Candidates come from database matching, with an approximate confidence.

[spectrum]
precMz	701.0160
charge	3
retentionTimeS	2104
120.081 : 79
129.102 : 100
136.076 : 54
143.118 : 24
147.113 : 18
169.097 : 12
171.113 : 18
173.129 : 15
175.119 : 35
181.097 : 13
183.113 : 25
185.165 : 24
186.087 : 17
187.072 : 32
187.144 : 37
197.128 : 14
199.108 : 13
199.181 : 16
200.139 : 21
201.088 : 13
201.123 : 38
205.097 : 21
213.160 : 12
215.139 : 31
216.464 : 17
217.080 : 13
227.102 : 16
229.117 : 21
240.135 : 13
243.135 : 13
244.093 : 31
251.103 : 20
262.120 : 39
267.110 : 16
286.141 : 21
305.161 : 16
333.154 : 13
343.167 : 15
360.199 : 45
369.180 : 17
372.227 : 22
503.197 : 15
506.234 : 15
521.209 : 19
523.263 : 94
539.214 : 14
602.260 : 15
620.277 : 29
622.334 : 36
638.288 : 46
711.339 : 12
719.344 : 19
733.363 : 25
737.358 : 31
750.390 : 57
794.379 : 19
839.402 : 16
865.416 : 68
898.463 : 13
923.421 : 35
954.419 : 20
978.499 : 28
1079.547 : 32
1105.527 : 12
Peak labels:
- 523.263: y5+
- 865.416: y8+
- 750.390: y7+
- 136.076: imm. Y
- 638.288: b6+
- 360.199: y4+
- 201.123: int(TV)
- 187.144: int(TL-CO)
- 622.334: y6+
- 923.421: b9+
- 175.119: y1+
- 1079.547: y10+
- 187.072: int(GE)
- 737.358: b7+
- 244.093: int(DQ)
- 215.139: int(TL)
- 620.277: b6-H2O+
- 978.499: y9+
- 733.363: y7-NH3+
- 183.113: int(TV-H2O)
- 229.117: int(EV)
- 286.141: int(VGE)
- 719.344: b7-H2O+
- 794.379: b8+
- 521.209: b5-H2O+
- 369.180: b7++
- 186.087: int(GGA)
- 267.110: b2+
- 506.234: y5-NH3+
- 173.129: int(TV-CO)
- 197.128: int(TL-H2O)
- 1105.527: b11-H2O+
Call: EHGNTVVGEVTLDQVYGGAR - 0.99
Chemical formula: C89H141N27O32; Theoretical neutral mass: 2100.0236 Da; Intensity explained: 60%; Bonds covered: 13 of 19; Observed mass: 2100.026 Da; Stretches of unproven order: E1-H2, G3-V6, G17-A19

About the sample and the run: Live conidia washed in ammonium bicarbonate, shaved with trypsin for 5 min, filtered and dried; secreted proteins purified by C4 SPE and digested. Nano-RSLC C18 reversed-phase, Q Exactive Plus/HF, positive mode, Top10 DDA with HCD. Experimental condition: organism: Alternaria alternata; material: resting conidia. Protease for the digest: trypsin.